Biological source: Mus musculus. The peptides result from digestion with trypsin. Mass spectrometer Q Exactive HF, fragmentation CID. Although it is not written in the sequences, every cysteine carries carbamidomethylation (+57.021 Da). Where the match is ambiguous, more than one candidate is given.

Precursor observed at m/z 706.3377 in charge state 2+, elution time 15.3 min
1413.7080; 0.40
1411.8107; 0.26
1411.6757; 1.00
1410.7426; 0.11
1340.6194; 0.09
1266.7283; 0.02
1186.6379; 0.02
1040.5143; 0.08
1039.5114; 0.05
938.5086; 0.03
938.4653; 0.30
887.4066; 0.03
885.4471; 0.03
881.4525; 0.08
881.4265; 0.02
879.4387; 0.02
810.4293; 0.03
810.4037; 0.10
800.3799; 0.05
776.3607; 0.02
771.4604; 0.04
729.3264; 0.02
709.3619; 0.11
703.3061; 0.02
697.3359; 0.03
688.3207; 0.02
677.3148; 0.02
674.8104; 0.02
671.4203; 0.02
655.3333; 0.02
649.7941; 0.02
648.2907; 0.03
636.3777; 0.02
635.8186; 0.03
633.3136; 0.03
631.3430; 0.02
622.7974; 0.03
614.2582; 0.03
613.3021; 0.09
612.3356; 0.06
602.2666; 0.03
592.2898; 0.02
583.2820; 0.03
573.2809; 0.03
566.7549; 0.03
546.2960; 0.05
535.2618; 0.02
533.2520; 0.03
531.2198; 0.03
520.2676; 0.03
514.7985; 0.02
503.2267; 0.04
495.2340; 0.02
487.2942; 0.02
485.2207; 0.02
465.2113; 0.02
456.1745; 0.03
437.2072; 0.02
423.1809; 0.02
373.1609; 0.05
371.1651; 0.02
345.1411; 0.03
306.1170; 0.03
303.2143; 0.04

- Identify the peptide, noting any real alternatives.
  ADWTGATYQDKR, very strong

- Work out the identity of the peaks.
  303.2143 = y2 | 503.2267 = a5 | 520.2676 = y9(2+) | 531.2198 = b5 | 546.2960 = y4 | 602.2666 = b6 | 613.3021 = y10(2+) | 697.3359 = prec-H2O(2+) | 703.3061 = b7 | 709.3619 = y5 | 810.4037 = y6 | 881.4525 = y7 | 938.4653 = y8 | 1039.5114 = y9 | 1340.6194 = y11

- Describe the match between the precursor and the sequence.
  The error is +5.7 ppm, given a calculated m/z of 706.3337.

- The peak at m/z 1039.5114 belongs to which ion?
  The signal at m/z 1039.5114 is annotated y9: the last 9 residues (TGATYQDKR), charge 1+.